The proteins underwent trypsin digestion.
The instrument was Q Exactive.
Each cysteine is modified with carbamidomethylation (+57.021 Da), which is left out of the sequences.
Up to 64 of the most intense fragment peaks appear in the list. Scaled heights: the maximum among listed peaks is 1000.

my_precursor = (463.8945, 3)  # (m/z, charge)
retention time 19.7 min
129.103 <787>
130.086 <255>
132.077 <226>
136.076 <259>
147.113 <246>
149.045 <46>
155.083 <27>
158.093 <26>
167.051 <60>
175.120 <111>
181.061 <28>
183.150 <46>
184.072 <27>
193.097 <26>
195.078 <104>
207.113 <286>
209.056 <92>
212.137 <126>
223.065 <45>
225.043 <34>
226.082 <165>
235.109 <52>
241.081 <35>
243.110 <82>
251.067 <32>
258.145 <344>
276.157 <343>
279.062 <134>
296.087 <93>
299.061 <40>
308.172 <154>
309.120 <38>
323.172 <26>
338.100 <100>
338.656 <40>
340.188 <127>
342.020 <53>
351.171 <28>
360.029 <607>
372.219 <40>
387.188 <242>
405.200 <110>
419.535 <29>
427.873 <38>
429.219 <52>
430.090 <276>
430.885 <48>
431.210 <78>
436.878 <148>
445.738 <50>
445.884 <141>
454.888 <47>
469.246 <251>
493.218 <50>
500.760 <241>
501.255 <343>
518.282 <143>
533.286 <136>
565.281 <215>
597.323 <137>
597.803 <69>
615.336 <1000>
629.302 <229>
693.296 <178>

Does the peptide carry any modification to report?
Yes, specifically oxidation on M5.

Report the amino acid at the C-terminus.
Lysine, K.

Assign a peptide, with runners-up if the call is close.
NQEQM[Oxidation]KPLEEK (confidence 99%)

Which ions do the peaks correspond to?
- y1 +K, 147.113
- y2 +E, 276.157
- y3 +E, 405.200
- y4 +L, 518.282
- y5 +P, 615.336
- y5(2+), 308.172
- y6(2+) +K, 372.219
- y7(2+) +M[Oxidation], 445.738
- b2 +NQ, 243.110
- y1-H2O, 129.103
- y1-NH3, 130.086
- y2-H2O, 258.145
- y3-H2O, 387.188
- y4-NH3, 501.255
- y5-H2O, 597.323
- y8-H2O(2+), 500.760
- y9-H2O(2+), 565.281
- b2-NH3, 226.082
- int PLE, 340.188

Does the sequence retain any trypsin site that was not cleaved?
The peptide contains none.